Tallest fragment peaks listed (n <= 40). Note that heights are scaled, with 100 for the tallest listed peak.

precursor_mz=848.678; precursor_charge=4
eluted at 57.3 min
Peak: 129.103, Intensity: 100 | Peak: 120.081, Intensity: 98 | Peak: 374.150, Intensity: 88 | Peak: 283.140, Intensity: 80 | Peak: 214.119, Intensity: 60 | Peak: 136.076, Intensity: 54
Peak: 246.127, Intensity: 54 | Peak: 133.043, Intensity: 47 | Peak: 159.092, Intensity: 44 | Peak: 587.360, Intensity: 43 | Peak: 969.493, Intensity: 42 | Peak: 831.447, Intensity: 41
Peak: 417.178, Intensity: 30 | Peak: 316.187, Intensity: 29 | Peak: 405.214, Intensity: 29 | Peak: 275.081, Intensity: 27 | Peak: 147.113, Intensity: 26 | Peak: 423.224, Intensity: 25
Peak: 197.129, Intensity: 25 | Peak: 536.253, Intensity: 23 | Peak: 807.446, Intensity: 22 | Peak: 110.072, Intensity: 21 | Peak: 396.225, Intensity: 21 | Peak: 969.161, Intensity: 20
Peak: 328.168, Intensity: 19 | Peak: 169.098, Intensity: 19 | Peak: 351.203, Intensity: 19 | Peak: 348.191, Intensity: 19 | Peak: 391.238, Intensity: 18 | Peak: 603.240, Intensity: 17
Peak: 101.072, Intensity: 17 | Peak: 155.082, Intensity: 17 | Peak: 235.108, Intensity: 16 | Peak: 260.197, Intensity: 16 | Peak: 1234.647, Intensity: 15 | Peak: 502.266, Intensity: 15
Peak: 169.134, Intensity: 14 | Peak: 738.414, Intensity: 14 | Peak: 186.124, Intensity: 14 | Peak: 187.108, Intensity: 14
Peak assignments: 120.081 (imm F), 129.103 (y1-H2O), 133.043 (imm C(cam)), 136.076 (imm Y), 147.113 (y1), 186.124 (a2), 214.119 (b2), 260.197 (y2), 328.168 (internal PVM), 374.150 (b3), 391.238 (y3), 417.178 (internal PGFD), 587.360 (y5), 603.240 (internal PGFDGE), 738.414 (y13++), 807.446 (y7), 969.161 (y27+++), 969.493 (y27+++ isotope), 1234.647 (y11)
Sequence: VNC[+57.0215]IPGFDGEVKDADEAVKIANEIGYPVMIK
Confidence: probable
Modifications: carbamidomethylation on C3 | Explained intensity: 57% | Bond coverage: 10 of 30 | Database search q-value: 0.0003 | Precursor neutral mass: 3390.683 Da

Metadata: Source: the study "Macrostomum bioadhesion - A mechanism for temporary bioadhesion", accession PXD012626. The sample originates from Macrostomum lignano. Sample conditions: strain: DV1. Protease used: trypsin. The instrument was Q Exactive, and the fragmentation method was HCD.